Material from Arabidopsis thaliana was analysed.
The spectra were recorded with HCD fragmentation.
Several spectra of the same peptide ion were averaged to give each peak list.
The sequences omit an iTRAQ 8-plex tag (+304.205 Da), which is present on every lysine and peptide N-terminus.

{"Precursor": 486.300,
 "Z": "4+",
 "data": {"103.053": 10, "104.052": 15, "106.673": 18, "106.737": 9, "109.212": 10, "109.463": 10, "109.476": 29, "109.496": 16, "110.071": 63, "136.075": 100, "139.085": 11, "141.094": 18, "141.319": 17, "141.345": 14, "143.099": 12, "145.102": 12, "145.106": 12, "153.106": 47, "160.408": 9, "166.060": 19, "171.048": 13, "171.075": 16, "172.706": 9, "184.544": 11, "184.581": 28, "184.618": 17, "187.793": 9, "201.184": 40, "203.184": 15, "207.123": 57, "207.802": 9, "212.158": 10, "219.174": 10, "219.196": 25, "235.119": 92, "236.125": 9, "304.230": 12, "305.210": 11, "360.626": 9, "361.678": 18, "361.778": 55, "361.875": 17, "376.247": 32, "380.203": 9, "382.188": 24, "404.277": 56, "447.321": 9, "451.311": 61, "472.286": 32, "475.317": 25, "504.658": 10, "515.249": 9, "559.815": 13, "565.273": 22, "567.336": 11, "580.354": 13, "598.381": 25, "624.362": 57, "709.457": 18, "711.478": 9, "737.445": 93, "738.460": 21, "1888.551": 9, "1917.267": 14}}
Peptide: VYGLPHFILFK - 0.99
Formula: C83[13C]14H148N20[15N]2O19
Share of listed intensity explained: 37%
Backbone bonds with an ion: 7 of 10
From protein: Thioredoxin X, chloroplastic (ATHX, Q8LD49)
Protein positions: 139-149
Taxon: Arabidopsis thaliana
Stretches of unproven order: P5-F7
Fragment annotation:
m/z 110.071: immonium H
m/z 136.075: immonium Y
m/z 305.210: tag ion
m/z 382.188: int(PHF)
m/z 404.277: b1
m/z 451.311: y1
m/z 559.815: b7++
m/z 567.336: b2
m/z 598.381: y2
m/z 624.362: b3
m/z 709.457: a4
m/z 737.445: b4
m/z 738.460: b4 isotope